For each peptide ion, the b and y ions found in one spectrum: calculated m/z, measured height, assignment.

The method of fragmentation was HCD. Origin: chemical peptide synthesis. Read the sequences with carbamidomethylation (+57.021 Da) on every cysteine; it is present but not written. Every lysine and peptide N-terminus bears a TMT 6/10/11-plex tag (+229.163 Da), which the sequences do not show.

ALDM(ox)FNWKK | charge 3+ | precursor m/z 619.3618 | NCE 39
301.21;53.0 = b1
367.27;14.0 = y2^2
376.28;55.0 = y1
414.29;26.0 = b2
460.31;25.0 = y3^2
517.33;19.0 = y4^2
529.32;100.0 = b3
590.87;22.0 = y5^2
664.38;5.0 = y6^2
676.35;4.0 = b4
733.53;11.0 = y2
740.90;5.0 = b8^2
778.44;2.0 = y8^2
919.61;4.0 = y3
1033.66;4.0 = y4
1180.72;2.0 = y5

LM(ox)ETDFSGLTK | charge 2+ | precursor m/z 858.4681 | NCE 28
343.25;50.0 = b1
376.28;48.0 = y1
477.32;37.0 = y2
490.29;13.0 = b2
590.41;8.0 = y3
619.33;20.0 = b3
647.43;26.0 = y4
720.38;8.0 = b4
734.46;24.0 = y5
835.41;69.0 = b5
881.53;100.0 = y6
982.48;9.0 = b6
996.56;15.0 = y7
1069.51;6.0 = b7
1097.60;17.0 = y8
1126.53;4.0 = b8
1226.65;10.0 = y9
1239.61;11.0 = b9
1340.66;6.0 = b10
1373.68;13.0 = y10

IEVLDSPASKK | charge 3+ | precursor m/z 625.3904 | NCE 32
343.25;12.0 = b1
367.27;1.0 = y2^2
376.28;5.0 = y1
410.79;6.0 = y3^2
472.30;11.0 = b2
494.83;14.0 = y5^2
538.35;100.0 = y6^2
571.37;7.0 = b3
595.86;8.0 = y7^2
652.40;10.0 = y8^2
684.45;4.0 = b4
701.94;11.0 = y9^2
749.95;3.0 = b10^2
766.46;18.0 = y10^2
799.48;34.0 = b5
820.57;2.0 = y3
886.51;4.0 = b6
988.66;2.0 = y5
1075.69;1.0 = y6

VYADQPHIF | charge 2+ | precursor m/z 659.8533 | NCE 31
166.09;2.0 = y1
279.17;4.0 = y2
329.24;6.0 = b1
416.23;6.0 = y3
492.30;6.0 = b2
513.28;10.0 = y4
520.77;83.0 = b7^2
577.31;14.0 = b8^2
641.34;1.0 = y5
678.37;51.0 = b4
806.42;100.0 = b5
903.48;3.0 = b6
990.47;2.0 = y8
1040.54;6.0 = b7

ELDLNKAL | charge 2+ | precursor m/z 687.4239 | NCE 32
359.21;29.0 = b1
472.30;14.0 = b2
560.40;8.0 = y3
586.36;49.0 = b6^2
587.32;70.0 = b3
621.88;100.0 = b7^2
674.44;10.0 = y4
700.41;12.0 = b4
787.52;44.0 = y5
814.45;10.0 = b5
902.55;19.0 = y6
1015.63;18.0 = y7

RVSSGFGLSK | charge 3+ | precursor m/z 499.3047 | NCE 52
193.64;21.0 = b1^2
232.16;2.0 = y2^2
243.17;3.0 = b2^2
286.69;3.0 = b3^2
330.21;6.0 = b4^2
358.72;15.0 = b5^2
376.28;52.0 = y1
386.27;27.0 = b1
419.26;3.0 = y6^2
432.25;8.0 = b6^2
460.76;11.0 = b7^2
463.31;100.0 = y2
485.34;3.0 = b2
572.37;4.0 = b3
576.39;7.0 = y3
633.41;18.0 = y4
659.40;7.0 = b4
716.43;14.0 = b5
837.50;2.0 = y6
863.49;6.0 = b6
920.52;8.0 = b7

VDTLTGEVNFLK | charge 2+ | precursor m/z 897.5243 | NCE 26
329.24;40.0 = b1
376.28;69.0 = y1
444.27;100.0 = b2
489.36;26.0 = y2
545.31;22.0 = b3
636.43;17.0 = y3
658.40;42.0 = b4
750.47;34.0 = y4
759.45;32.0 = b5
816.47;8.0 = b6
849.54;26.0 = y5
945.51;33.0 = b7
978.58;7.0 = y6
1035.60;35.0 = y7
1044.58;22.0 = b8
1136.65;39.0 = y8
1158.62;15.0 = b9
1249.74;12.0 = y9
1305.69;15.0 = b10
1350.78;52.0 = y10
1418.77;26.0 = b11
1465.81;26.0 = y11

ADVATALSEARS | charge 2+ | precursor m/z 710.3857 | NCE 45
262.15;6.0 = y2
301.21;19.0 = b1
333.19;46.0 = y3
416.23;100.0 = b2
462.23;5.0 = y4
515.30;31.0 = b3
549.26;5.0 = y5
586.34;37.0 = b4
657.86;3.0 = b11^2
662.35;4.0 = y6
687.39;34.0 = b5
733.38;6.0 = y7
758.42;36.0 = b6
834.43;5.0 = y8
871.51;9.0 = b7
905.47;7.0 = y9
958.54;5.0 = b8
1004.54;19.0 = y10
1087.58;2.0 = b9
1119.56;4.0 = y11
1158.62;2.0 = b10

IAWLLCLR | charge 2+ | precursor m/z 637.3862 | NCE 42
175.12;100.0 = y1
288.20;21.0 = y2
343.25;69.0 = b1
414.29;73.0 = b2
448.23;13.0 = y3
561.32;16.0 = y4
600.37;80.0 = b3
674.40;14.0 = y5
713.45;69.0 = b4
826.54;29.0 = b5
860.48;19.0 = y6
931.52;48.0 = y7
986.57;8.0 = b6